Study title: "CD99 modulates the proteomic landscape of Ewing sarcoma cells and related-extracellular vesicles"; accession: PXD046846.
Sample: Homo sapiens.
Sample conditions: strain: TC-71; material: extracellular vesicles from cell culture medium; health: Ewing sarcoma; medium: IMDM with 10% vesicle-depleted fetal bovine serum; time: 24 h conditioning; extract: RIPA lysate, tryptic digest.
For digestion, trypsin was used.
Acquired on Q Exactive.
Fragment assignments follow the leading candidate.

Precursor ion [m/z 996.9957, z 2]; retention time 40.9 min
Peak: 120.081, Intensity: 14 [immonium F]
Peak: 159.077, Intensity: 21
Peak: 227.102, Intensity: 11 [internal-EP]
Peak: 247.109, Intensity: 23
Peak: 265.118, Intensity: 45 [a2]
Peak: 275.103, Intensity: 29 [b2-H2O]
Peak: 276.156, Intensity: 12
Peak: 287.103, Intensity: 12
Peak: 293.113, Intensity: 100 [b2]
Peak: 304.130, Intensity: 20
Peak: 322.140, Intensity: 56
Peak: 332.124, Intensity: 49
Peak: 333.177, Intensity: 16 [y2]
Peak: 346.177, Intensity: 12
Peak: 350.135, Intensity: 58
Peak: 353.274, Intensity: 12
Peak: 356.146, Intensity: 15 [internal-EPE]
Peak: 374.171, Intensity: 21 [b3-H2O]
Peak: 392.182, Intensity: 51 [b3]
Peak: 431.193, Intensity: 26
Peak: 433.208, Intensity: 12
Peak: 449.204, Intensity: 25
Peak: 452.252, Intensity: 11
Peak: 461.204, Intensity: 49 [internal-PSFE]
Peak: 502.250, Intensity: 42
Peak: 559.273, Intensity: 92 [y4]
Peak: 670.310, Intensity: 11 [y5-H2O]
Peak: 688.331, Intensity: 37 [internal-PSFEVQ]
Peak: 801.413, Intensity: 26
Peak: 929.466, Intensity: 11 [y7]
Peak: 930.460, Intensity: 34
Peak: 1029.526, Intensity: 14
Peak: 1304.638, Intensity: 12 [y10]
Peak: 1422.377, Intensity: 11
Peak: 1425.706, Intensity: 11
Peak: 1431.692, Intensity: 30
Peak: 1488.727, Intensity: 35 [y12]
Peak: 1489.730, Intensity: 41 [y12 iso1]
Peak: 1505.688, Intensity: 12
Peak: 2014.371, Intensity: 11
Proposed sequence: EYVLPSFEVQLEPEE(cam)K, 0.25; EYVLPSFEVQLEPE(cam)EK, 0.25; EYVLPSFEVQLE(cam)PEEK, 0.20
The site of the modification is ambiguous.
Precursor neutral mass: 1991.977 Da